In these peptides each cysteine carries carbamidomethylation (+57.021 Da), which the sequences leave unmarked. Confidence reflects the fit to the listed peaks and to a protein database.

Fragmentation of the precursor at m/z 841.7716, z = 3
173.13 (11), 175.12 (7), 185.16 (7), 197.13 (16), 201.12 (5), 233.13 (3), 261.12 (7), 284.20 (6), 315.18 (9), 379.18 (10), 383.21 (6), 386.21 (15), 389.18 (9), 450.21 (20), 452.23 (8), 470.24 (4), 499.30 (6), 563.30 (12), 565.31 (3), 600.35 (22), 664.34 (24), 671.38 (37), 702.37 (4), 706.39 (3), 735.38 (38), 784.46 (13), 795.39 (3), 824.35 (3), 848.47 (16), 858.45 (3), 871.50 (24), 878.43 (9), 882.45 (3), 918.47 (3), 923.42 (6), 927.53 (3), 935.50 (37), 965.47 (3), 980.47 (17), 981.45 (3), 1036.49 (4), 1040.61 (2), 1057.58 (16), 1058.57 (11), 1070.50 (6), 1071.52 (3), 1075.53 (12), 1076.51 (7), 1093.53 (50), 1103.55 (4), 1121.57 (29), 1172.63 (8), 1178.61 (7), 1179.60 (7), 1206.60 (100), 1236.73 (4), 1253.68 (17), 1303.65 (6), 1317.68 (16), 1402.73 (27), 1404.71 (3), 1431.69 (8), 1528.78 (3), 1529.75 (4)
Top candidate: AVIVGEHGDSQLPVWSLATIAGM(+15.99)R (0.99)
Formula: C111H179N31O34S
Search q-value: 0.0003
Cleavage: one end was not made by the enzyme
Order taken from the database: A1-I3, V4-H7, G8-D9, G22-M23
Identified fragments:
1206.60 → b12
1093.53 → b11
735.38 → y7
671.38 → y7-CH4SO
935.50 → y9
1121.57 → y10
1402.73 → b14
871.50 → y9-CH4SO
664.34 → y6
600.35 → y6-CH4SO
450.21 → y4
848.47 → y8
1317.68 → y12
197.13 → int PV
386.21 → y4-CH4SO
784.46 → y8-CH4SO
1075.53 → b11-H2O
563.30 → y5
173.13 → int SL-CO
379.18 → y3
389.18 → int IAGM(+15.99)
878.43 → b9
315.18 → y3-CH4SO
1076.51 → b11-NH3
1178.61 → a12
175.12 → y1
383.21 → int PVW
499.30 → y5-CH4SO
1303.65 → b13
284.20 → b3
201.12 → int SL
1103.55 → y10-H2O
470.24 → int PVWS
706.39 → b7
965.47 → b10
918.47 → y9-NH3

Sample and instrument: The origin of the sample is Sordaria macrospora. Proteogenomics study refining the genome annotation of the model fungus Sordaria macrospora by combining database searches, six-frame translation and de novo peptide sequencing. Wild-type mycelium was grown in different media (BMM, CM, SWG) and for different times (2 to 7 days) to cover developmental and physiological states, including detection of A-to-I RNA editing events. Protease: trypsin.